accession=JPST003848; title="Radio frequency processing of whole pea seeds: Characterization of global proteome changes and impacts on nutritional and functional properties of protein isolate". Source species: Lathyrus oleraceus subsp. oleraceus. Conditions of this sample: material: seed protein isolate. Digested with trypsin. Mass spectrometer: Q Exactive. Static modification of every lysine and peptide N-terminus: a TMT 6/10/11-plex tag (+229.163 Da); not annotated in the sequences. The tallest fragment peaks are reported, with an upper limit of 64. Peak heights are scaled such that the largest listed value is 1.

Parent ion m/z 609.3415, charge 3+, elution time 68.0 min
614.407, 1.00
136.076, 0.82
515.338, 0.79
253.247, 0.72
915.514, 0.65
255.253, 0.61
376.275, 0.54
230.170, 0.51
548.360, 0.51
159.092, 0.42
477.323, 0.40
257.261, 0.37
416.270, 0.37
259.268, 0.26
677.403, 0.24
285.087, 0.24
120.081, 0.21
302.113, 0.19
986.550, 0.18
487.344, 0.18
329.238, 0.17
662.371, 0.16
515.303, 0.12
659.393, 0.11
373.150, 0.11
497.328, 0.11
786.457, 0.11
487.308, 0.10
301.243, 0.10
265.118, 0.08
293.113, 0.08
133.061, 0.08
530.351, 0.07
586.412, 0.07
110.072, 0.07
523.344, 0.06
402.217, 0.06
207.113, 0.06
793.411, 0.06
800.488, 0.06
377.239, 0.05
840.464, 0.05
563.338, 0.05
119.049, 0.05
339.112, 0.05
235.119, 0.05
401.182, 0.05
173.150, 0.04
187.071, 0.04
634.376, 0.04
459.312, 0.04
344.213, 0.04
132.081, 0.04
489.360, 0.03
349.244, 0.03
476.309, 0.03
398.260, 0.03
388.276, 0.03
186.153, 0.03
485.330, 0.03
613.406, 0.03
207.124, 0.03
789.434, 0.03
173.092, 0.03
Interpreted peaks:
614.407 → b4
136.076 → imm(Y)
515.338 → b3
915.514 → b6
376.275 → y1
230.170 → cleaved tag
548.360 → y3
159.092 → imm(W)
477.323 → y2
416.270 → b2
677.403 → y4
302.113 → int(WD)
986.550 → b7
487.344 → a3
329.238 → b1
659.393 → y4-H2O
373.150 → int(WDA)
497.328 → b3-H2O
301.243 → a1
265.118 → int(YE-CO)
293.113 → int(YE)
530.351 → y3-H2O
586.412 → a4
800.488 → b5
840.464 → y5
401.182 → int(VWD)
187.071 → int(DA)
459.312 → y2-H2O
398.260 → b2-H2O
388.276 → a2
173.092 → int(AT)
Candidate: VSVVWDAYEATK
Est. probability: 99%
Elemental formula: C79[13C]8H134N16[15N]2O24 | Calculated mass: 1825.0027 Da | Error: -0.0 ppm | Bond coverage: 11 of 11 | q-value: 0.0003 | Precursor neutral mass: 1825.003 Da | Order taken from the database: none